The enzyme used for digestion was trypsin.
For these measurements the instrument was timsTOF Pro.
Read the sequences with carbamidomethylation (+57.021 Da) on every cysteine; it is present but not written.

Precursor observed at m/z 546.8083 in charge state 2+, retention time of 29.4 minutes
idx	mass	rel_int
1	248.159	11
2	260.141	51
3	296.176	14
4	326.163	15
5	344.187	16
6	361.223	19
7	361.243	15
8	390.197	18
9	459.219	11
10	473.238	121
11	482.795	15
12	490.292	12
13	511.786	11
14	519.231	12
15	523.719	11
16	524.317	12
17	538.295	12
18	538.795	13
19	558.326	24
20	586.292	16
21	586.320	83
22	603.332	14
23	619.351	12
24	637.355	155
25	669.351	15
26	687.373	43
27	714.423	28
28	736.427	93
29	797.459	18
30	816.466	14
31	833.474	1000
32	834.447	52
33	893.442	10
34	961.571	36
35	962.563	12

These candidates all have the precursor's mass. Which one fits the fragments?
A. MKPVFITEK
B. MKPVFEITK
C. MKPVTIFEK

B fits best. Counting the matched b and y ions gives 7 for A, 9 for B and 5 for C.

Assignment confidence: 99%
Annotated peaks:
833.474: y7
637.355: y5
473.238: int. PVFE
736.427: y6
586.320: int. PVFEI
260.141: b2
687.373: int. PVFEIT
961.571: y8
361.243: y3
816.466: y7-17
603.332: b5
538.795: prec-17(2+)+i
619.351: y5-18
538.295: prec-17(2+)
490.292: y4
248.159: y2